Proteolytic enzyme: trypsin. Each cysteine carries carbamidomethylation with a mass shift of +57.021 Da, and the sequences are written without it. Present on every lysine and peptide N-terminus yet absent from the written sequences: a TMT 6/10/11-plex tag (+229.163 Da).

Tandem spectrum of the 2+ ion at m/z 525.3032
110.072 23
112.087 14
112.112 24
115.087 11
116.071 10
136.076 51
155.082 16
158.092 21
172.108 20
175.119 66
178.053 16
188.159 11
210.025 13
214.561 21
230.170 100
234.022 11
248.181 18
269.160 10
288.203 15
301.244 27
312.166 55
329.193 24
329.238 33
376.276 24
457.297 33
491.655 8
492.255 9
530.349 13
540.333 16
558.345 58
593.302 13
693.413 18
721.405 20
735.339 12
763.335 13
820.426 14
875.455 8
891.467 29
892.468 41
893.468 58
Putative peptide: VQTYPGR (98%)
Molecular formula: C44[13C]4H77N12[15N]O13
Monoisotopic mass: 1048.5868 Da
Explained intensity: 59%
Backbone bonds with an ion: 5 of 6
Measured neutral mass: 1048.592 Da
Fragment ions: {"112.09": "imm(R-NH3)", "136.08": "imm(Y)", "155.08": "int PG", "158.09": "y1-NH3", "175.12": "y1", "230.17": "whole tag", "301.24": "a1", "312.17": "y3-NH3", "329.19": "y3", "329.24": "b1", "457.30": "b2", "492.26": "y4", "530.35": "a3", "540.33": "b3-H2O", "558.35": "b3", "593.30": "y5", "693.41": "a4", "721.41": "b4"}